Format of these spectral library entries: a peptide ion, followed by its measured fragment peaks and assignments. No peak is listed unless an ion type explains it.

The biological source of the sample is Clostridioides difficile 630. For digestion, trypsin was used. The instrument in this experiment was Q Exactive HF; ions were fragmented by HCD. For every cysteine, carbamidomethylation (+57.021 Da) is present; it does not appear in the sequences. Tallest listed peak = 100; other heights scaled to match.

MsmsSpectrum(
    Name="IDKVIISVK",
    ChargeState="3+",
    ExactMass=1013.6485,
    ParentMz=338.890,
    moz=np.array([129.103, 130.087, 147.113, 159.113, 187.109, 201.124, 244.130, 246.182, 315.202, 333.214, 343.198, 357.213, 428.288, 438.269, 446.298, 456.282, 559.382, 569.369, 658.449]),
    intensity=np.array([100, 45, 58, 15, 4, 11, 15, 15, 4, 34, 14, 4, 12, 4, 19, 17, 17, 4, 20]),
    ann=["y1-H2O+", "y1-NH3+", "y1+", "int. SV-CO", "int. SV", "a2+", "int. DK", "y2+", "y3-H2O+", "y3+", "int. DKV", "b3+", "y4-H2O+", "b4-H2O+", "y4+", "b4+", "y5+", "b5+", "y6+"]
)
Match probability: 99%

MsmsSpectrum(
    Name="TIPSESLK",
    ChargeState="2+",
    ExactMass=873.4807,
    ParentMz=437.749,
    moz=np.array([129.102, 130.087, 147.113, 157.098, 167.082, 185.092, 187.144, 201.124, 215.139, 260.198, 296.124, 304.115, 314.134, 330.682, 347.230, 401.167, 476.273, 514.248, 563.304, 642.348, 660.356]),
    intensity=np.array([12, 6, 9, 3, 3, 4, 100, 2, 9, 3, 5, 2, 4, 21, 8, 9, 4, 4, 18, 5, 56]),
    ann=["y1-H2O+", "y1-NH3+", "y1+", "int. PS-CO", "int. PS-H2O", "int. PS", "a2+", "int. SL", "b2+", "y2+", "int. PSE-H2O", "int. SES", "int. PSE", "y6++", "y3+", "int. PSES", "y4+", "int. PSESL", "y5+", "y6-H2O+", "y6+"]
)
Match probability: 99%

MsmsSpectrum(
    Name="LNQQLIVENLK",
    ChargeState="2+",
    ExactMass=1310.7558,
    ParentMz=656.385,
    moz=np.array([101.071, 129.102, 130.086, 147.113, 200.139, 211.107, 228.135, 243.110, 257.126, 260.197, 339.166, 343.161, 356.192, 371.167, 374.240, 456.243, 467.224, 484.254, 485.272, 503.283, 533.818, 602.352, 715.435, 828.520, 939.550, 956.581, 1067.619, 1084.631]),
    intensity=np.array([28, 24, 14, 30, 16, 21, 42, 23, 20, 16, 31, 24, 23, 15, 38, 17, 18, 17, 14, 56, 38, 100, 85, 75, 26, 25, 19, 15]),
    ann=["imm. Q", "y1-H2O+", "y1-NH3+", "y1+", "a2+", "b2-NH3+", "b2+", "int. NQ", "int. QQ", "y2+", "b3-NH3+", "int. VEN", "b3+", "int. NQQ", "y3+", "int. IVEN", "b4-NH3+", "b4+", "y4-H2O+", "y4+", "y9-H2O++", "y5+", "y6+", "y7+", "y8-NH3+", "y8+", "y9-NH3+", "y9+"]
)
Match probability: 99%

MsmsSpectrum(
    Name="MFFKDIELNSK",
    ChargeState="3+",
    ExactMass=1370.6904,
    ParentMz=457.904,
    moz=np.array([102.055, 104.053, 120.081, 129.103, 130.087, 147.113, 234.145, 251.122, 276.170, 331.161, 348.187, 358.163, 444.246, 461.275, 473.763, 538.266, 547.300, 590.316, 703.394, 818.427, 946.526]),
    intensity=np.array([4, 35, 85, 100, 14, 16, 15, 34, 7, 4, 23, 5, 4, 20, 19, 6, 7, 16, 14, 45, 18]),
    ann=["imm. E", "imm. M", "imm. F", "y1-H2O+", "y1-NH3+", "y1+", "y2+", "a2+", "int. FK", "y3-NH3+", "y3+", "int. DIE", "y4-NH3+", "y4+", "y8++", "int. FFKD", "y9++", "y5+", "y6+", "y7+", "y8+"]
)
Match probability: 99%